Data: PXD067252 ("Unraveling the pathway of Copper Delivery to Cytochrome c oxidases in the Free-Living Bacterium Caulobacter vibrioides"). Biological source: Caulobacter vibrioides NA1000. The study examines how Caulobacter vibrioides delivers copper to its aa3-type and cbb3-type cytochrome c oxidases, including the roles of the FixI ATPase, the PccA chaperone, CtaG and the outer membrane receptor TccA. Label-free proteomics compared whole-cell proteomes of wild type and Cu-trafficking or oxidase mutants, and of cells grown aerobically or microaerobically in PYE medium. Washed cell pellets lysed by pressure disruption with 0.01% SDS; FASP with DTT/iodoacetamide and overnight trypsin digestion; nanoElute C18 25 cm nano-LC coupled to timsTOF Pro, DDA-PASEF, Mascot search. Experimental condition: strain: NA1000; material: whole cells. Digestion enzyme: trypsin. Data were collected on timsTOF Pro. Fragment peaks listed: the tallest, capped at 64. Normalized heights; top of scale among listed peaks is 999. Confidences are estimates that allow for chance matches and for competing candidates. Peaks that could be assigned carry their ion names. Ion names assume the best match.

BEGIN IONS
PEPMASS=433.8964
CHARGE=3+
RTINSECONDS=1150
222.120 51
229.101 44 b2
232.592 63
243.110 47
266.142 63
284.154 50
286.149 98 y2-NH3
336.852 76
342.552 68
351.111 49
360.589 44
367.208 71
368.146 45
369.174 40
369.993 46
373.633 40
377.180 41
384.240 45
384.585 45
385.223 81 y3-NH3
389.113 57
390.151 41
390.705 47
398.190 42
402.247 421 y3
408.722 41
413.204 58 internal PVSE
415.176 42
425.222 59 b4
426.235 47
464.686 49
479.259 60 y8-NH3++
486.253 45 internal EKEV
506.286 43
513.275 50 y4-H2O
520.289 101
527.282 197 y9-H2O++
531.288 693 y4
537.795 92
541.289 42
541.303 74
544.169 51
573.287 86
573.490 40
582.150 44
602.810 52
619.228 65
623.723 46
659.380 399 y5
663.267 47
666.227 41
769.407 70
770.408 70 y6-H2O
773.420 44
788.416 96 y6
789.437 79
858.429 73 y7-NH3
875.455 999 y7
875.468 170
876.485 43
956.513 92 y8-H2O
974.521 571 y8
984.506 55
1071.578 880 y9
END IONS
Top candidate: PMPVSEKEVQR (99%)
Formula: C55H94N16O18S | Precursor mass error: +1.6 ppm | Bond coverage: 7 of 10 | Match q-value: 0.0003 | Species: Caulobacter vibrioides | Measured neutral mass: 1298.667 Da